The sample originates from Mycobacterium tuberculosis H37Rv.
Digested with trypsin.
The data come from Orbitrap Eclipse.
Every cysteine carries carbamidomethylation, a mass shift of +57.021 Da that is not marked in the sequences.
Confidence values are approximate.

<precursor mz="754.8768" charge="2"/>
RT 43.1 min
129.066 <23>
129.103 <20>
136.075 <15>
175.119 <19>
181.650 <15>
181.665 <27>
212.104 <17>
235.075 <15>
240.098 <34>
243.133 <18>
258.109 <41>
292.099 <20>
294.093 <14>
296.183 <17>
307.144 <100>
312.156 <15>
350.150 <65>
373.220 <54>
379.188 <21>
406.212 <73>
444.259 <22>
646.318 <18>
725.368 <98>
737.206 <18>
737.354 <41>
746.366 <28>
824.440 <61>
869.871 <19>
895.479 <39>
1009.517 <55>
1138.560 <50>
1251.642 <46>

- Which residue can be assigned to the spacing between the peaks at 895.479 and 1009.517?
  The residue matching the gap of 114.038 is asparagine (N), residue mass 114.043.

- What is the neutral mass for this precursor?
  In daltons, 1507.739, from (m/z − 1.00728) × 2.

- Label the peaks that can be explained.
  * 175.119 = y1
* 240.098 = b2-18
* 243.133 = int LE
* 258.109 = b2
* 373.220 = y3
* 444.259 = y4
* 725.368 = y7
* 746.366 = parent-17(2+)
* 824.440 = y8
* 895.479 = y9
* 1009.517 = y10
* 1138.560 = y11
* 1251.642 = y12

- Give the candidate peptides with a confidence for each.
  EQLENAVGSHAPTR (secure)

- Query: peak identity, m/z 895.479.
  m/z 895.479 is identified as y9, representing the last 9 residues (AVGSHAPTR), charge 1+.

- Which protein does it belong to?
  Proteasome-associated ATPase (mpa, P9WQN5), residues 38 to 51.

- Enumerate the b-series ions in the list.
  b2.

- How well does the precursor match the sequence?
  From the calculated m/z, 754.8762, an error of +0.7 ppm follows.